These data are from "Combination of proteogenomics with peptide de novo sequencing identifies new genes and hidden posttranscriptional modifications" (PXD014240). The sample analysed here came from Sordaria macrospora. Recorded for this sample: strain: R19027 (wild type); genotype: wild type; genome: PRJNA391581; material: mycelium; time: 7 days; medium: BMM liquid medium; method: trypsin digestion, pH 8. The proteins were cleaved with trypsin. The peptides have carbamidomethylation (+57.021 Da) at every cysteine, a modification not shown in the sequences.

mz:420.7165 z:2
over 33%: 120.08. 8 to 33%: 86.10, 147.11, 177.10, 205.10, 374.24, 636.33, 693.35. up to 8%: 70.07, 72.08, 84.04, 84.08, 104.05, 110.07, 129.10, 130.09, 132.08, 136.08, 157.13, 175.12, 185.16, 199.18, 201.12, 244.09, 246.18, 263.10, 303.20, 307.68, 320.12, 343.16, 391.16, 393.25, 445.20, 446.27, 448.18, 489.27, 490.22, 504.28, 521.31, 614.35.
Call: FGFDAGVK (99%)
Monoisotopic mass: 839.4178 Da | Error: +0.8 ppm | Explained intensity: 80% | Bond coverage: 7 of 7 | Protein: alpha-1,3-glucan synthase (SMACR_05986, A0A8S8ZUS7) | Residues: 953-960 | Measured neutral mass: 839.418 Da
Peak identities: immonium V at 72.08; immonium K-NH3 at 84.08; immonium F at 120.08; y1-H2O at 129.10; y1-NH3 at 130.09; y1 at 147.11; a2 at 177.10; b2 at 205.10; internal-DAG at 244.09; y2 at 246.18; internal-FD at 263.10; y3 at 303.20; internal-GFD at 320.12; internal-DAGV at 343.16; y4 at 374.24; internal-GFDA at 391.16; y5 at 489.27; y6 at 636.33; y7 at 693.35